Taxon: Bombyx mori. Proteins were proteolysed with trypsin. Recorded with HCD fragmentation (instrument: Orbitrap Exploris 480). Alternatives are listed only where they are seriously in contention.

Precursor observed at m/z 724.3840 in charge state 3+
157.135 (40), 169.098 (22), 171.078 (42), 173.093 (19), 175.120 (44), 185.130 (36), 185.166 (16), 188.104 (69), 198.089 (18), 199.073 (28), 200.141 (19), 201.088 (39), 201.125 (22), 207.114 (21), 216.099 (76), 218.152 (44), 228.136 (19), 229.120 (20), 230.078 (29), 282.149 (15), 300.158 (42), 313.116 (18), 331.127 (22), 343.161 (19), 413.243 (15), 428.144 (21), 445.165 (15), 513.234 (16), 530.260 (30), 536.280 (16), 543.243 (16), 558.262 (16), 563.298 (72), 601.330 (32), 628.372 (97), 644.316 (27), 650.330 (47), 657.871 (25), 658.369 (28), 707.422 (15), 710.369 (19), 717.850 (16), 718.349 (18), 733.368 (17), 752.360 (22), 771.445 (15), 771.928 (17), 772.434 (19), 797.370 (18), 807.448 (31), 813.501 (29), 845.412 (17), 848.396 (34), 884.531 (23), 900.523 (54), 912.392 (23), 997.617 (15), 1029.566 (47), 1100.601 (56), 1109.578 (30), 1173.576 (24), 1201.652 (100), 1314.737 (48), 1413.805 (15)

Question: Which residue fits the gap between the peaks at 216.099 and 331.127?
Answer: Observed 115.028, residue mass 115.027, matched to aspartate (D).

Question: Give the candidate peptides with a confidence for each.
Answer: NTDNLAEVITAESGKPLAEAK
Confidence in the match: 0.99

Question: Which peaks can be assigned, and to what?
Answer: y2 = 218.152, y6 = 628.372, y9 = 900.523, y10 = 1029.566, y11 = 1100.601, y12 = 1201.652, y12 2+ = 601.330, y13 = 1314.737, y13 2+ = 657.871, y14 = 1413.805, y15 2+ = 771.928, y16 2+ = 807.448, b2 = 216.099, b3 = 331.127, b5 = 558.262, y2-H2O = 200.141, y2-NH3 = 201.125, b2-H2O = 198.089, b2-NH3 = 199.073, b3-H2O = 313.116, b4-NH3 = 428.144, a2 = 188.104, a5 = 530.260, internal LA-CO = 157.135, internal TA = 173.093, internal LA = 185.130, internal AE = 201.088, internal NL = 228.136, internal EV = 229.120, internal DN = 230.078, internal AEV-H2O = 282.149, internal AEV = 300.158, internal DNL = 343.161, internal LAEV = 413.243, y13 2+ 13C = 658.369, y15 2+ 13C = 772.434
Looks chimeric with: KISNVQTIIPALEM[+15.9949]ANQQR (3+, m/z 724.06): y1 = 175.120, b7 = 771.445, b8 = 884.531, b9 = 997.617, y10 = 1173.576